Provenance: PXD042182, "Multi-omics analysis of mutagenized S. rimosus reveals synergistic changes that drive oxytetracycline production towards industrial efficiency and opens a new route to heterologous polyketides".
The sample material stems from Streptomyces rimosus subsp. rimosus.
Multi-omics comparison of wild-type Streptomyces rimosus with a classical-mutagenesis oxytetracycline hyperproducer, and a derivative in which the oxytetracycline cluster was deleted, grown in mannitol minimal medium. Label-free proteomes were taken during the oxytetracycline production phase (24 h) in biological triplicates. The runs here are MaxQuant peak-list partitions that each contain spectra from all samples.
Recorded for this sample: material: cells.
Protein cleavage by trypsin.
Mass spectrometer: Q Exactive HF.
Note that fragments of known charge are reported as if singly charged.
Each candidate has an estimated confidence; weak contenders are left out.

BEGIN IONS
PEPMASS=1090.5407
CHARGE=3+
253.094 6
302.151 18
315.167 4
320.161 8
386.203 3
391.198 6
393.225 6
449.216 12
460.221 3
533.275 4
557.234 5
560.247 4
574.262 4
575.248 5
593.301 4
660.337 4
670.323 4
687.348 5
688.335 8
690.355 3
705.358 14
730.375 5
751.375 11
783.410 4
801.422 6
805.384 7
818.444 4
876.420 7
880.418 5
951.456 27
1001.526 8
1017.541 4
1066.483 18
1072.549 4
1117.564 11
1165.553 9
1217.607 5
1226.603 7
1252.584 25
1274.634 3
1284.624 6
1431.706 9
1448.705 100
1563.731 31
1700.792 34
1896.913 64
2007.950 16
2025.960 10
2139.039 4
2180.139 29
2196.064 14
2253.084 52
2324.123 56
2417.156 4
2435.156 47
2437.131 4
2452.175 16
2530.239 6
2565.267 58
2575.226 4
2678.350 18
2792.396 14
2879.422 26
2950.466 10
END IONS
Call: ATFASNLLQAGGIEPVHDPVSVDAESAAEAFR
Confidence: firm
Modified residues: none; Precursor error: +0.1 ppm; Share of listed intensity explained: 86%; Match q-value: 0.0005; Protein match: methylmalonyl-CoA mutase (mutA, A0ABY3YUQ7); Taxon: Streptomyces rimosus; Residues whose order the peaks leave open: A1-F3, P15-V16, P19-V20, S26-A27, A28-E29, A30-R32
Ions assigned: 393.225 = y3, 593.301 = y5, 751.375 = y7, 880.418 = y8, 951.456 = y9, 1066.483 = y10, 1165.553 = y11, 1252.584 = y12, 1448.705 = y14, 1563.731 = y15, 1700.792 = y16, 1896.913 = y18, 2025.960 = y19, 2139.039 = y20, 2196.064 = y21, 2253.084 = y22, 2324.123 = y23, 2452.175 = y24, 1226.603 = y24++, 2565.267 = y25, 2678.350 = y26, 2792.396 = y27, 2879.422 = y28, 2950.466 = y29, 320.161 = b3, 391.198 = b4, 705.358 = b7, 818.444 = b8, 1017.541 = b10, 2007.950 = y19-H2O, 2435.156 = y24-NH3, 1274.634 = y25-NH3++, 1431.706 = y28-NH3++, 302.151 = b3-H2O, 460.221 = b5-H2O, 574.262 = b6-H2O, 575.248 = b6-NH3, 687.348 = b7-H2O, 688.335 = b7-NH3, 801.422 = b8-NH3, 253.094 = internal HD, 315.167 = internal SNL, 386.203 = internal ASNL, 449.216 = internal PVHD